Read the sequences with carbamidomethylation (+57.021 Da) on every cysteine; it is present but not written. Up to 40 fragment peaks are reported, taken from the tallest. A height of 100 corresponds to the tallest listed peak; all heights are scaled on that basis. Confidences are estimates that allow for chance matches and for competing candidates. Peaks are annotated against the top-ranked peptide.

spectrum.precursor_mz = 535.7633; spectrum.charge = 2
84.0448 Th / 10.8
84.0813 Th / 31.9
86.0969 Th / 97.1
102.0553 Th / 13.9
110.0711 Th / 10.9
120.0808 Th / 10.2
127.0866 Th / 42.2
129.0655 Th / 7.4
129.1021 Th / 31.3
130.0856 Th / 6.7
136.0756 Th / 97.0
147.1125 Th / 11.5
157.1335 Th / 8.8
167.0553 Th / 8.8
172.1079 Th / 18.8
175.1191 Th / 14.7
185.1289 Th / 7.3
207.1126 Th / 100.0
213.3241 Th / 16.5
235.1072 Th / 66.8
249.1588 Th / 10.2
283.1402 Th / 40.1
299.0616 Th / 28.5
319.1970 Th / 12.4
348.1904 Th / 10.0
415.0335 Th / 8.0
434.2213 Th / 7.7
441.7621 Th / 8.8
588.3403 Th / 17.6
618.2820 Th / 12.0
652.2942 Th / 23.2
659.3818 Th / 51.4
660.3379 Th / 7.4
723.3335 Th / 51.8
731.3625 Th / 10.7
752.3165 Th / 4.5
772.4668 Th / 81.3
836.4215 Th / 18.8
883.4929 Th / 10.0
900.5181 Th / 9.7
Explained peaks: imm. K-NH3 84.0813 | imm. L/I 86.0969 | y1-H2O 129.1021 | y1-NH3 130.0856 | imm. Y 136.0756 | y1 147.1125 | IA-CO internal 157.1335 | IA internal 185.1289 | a2 207.1126 | b2 235.1072 | y3 319.1970 | b3 348.1904 | y4 434.2213 | y6 652.2942 | y7 723.3335 | y8 836.4215
Best match: AYIAAM(+15.99)DTAK
ID confidence: very strong
Monoisotopic mass: 1069.5114 Da
Backbone bonds with an ion: 6 of 9
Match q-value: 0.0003
Source protein: 14-3-3 domain-containing protein (DPMN_189858, A0A9D4IB75)
Position in protein: 155-164
Organism: Dreissena polymorpha
Observed mass: 1069.512 Da

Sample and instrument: The sample analysed here came from Dreissena polymorpha. Digestion enzyme: trypsin. MS/MS acquired on Q Exactive.